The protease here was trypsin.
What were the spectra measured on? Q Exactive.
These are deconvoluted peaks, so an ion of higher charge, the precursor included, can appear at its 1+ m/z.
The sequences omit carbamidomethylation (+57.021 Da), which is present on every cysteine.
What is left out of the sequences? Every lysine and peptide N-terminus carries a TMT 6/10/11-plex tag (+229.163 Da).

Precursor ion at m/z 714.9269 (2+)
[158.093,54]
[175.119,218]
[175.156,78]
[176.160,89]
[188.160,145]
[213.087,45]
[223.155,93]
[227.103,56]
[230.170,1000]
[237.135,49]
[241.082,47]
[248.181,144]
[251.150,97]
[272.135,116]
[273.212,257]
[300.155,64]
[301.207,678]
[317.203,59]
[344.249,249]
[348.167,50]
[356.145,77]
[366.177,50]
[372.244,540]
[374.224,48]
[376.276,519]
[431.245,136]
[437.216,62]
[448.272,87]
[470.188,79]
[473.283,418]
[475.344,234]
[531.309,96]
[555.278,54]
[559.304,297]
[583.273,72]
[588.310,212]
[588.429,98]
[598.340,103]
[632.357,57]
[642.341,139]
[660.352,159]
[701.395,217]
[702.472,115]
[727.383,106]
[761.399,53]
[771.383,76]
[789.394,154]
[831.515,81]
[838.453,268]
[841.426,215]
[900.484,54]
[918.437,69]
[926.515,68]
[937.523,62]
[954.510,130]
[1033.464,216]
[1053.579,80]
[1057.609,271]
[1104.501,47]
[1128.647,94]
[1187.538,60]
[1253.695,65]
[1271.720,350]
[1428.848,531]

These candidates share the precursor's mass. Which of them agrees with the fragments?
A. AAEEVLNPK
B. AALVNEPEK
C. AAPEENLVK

The peptide is AAPEENLVK (C). The b and y ion matches total 6 for A, 6 for B and 14 for C.

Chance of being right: 99%
Explained peaks: 230.170 is cleaved tag, 273.212 is a1, 301.207 is b1, 344.249 is a2, 356.145 is internal PEE, 372.244 is b2, 376.276 is y1, 470.188 is internal PEEN, 475.344 is y2, 583.273 is internal PEENL, 588.429 is y3, 598.340 is b4, 702.472 is y4, 727.383 is b5, 831.515 is y5, 841.426 is b6, 926.515 is a7, 954.510 is b7, 1053.579 is b8, 1057.609 is y7, 1128.647 is y8, 1428.848 is precursor